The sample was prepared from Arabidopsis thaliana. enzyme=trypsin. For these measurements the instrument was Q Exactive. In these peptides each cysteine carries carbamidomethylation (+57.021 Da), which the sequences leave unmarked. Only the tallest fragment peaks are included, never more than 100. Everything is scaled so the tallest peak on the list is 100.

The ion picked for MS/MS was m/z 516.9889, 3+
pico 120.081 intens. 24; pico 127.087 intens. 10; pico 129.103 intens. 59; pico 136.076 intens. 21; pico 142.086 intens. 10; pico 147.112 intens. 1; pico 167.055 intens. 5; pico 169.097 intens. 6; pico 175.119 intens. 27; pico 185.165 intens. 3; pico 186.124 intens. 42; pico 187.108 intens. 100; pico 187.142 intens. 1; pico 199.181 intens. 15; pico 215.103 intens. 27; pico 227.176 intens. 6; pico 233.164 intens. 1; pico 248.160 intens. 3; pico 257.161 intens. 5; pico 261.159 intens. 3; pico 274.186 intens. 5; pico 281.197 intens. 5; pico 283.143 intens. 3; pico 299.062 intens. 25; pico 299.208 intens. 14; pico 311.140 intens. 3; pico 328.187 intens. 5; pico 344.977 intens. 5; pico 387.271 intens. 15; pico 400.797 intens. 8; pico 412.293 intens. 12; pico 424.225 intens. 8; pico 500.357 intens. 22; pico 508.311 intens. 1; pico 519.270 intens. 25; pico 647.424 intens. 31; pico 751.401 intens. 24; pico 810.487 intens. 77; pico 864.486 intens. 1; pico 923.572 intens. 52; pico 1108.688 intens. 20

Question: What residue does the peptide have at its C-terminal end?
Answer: The residue is arginine (R).

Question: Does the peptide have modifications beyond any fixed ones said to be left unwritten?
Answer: No, none.

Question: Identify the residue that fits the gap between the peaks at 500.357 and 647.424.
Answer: The gap equals 147.067 and corresponds to phenylalanine (F), which has a residue mass of 147.068.

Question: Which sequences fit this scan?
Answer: DVILGKIYFLLVR (almost certain)

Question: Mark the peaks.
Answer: [(120.081, "immonium F"), (136.076, "immonium Y"), (175.119, "y1"), (186.124, "int. GK"), (187.108, "a2"), (199.181, "int. IL-CO"), (215.103, "b2"), (227.176, "int. IL"), (233.164, "int. FL-CO"), (257.161, "y2-NH3"), (261.159, "int. FL"), (274.186, "y2"), (283.143, "int. YF-CO"), (299.208, "int. LGK"), (311.140, "int. YF"), (328.187, "b3"), (387.271, "y3"), (412.293, "int. ILGK"), (424.225, "int. IYF"), (500.357, "y4"), (647.424, "y5"), (810.487, "y6"), (923.572, "y7"), (1108.688, "y9")]